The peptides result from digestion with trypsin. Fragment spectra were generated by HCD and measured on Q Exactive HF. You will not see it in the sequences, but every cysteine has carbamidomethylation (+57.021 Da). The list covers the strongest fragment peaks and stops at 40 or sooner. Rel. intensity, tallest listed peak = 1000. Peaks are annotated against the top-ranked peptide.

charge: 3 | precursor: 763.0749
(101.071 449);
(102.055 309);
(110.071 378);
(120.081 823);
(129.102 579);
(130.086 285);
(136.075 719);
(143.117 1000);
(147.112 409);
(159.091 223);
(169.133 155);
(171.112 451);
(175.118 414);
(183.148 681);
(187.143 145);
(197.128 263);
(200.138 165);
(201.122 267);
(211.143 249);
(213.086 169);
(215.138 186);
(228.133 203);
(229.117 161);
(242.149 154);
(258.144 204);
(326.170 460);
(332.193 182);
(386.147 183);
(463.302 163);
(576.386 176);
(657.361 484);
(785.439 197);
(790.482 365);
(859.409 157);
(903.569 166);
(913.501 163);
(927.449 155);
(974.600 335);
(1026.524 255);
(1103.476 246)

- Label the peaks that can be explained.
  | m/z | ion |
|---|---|
| 147.11 | y1 +K |
| 332.19 | y3 +NA |
| 657.36 | y6 +PVE |
| 859.41 | y8 +SD |
| 1103.48 | y10 +DE |
| 463.30 | b4 |
| 576.39 | b5 +L |
| 790.48 | b7 +VD |
| 903.57 | b8 +I |
| 974.60 | b9 +A |
| 129.10 | y1-H2O |
| 130.09 | y1-NH3 |
| 200.14 | y2-H2O |
| 201.12 | y2-NH3 |
| 1026.52 | b19-H2O++ |
| 326.17 | internal PID |
| 102.06 | Imm-E |
| 110.07 | Imm-H |

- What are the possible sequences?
  VLLHLVDIAPIDESDPVENAK
ID confidence: firm
Other possibilities: -

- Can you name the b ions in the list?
  b4, b5, b7, b8 and b9.

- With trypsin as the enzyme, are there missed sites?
  No.